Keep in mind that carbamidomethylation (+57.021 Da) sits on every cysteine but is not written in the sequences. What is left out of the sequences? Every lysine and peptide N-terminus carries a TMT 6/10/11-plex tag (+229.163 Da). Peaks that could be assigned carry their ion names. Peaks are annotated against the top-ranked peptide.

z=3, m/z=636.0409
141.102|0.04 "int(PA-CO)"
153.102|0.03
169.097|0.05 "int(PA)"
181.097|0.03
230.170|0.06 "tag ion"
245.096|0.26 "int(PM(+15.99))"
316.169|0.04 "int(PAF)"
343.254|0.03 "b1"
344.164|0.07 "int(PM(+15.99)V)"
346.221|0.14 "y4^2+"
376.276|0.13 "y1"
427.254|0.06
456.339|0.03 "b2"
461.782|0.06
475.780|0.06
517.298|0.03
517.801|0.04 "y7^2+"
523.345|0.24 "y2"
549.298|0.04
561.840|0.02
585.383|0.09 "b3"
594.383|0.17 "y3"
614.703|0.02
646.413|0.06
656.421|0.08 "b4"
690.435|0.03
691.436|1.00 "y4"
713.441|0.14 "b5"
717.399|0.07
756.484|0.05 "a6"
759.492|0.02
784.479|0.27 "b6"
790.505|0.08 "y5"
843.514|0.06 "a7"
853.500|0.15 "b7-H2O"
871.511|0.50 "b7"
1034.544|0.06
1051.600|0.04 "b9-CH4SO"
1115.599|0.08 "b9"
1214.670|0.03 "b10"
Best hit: LLEAGASPM(+15.99)VPAFK picked at isotope +1 (confidence 90%)
Elemental formula: C82[13C]8H147N17[15N]2O23S | Theoretical neutral mass: 1904.0847 Da | Intensity explained: 87% | Bonds covered: 12 of 13 | Observed mass: 1905.101 Da (M+1 peak)

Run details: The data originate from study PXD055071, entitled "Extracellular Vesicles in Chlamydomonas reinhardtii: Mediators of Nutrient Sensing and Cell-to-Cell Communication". This one is from Chlamydomonas reinhardtii. Cleavage enzyme: trypsin. Spectra were recorded on Orbitrap Fusion using HCD fragmentation.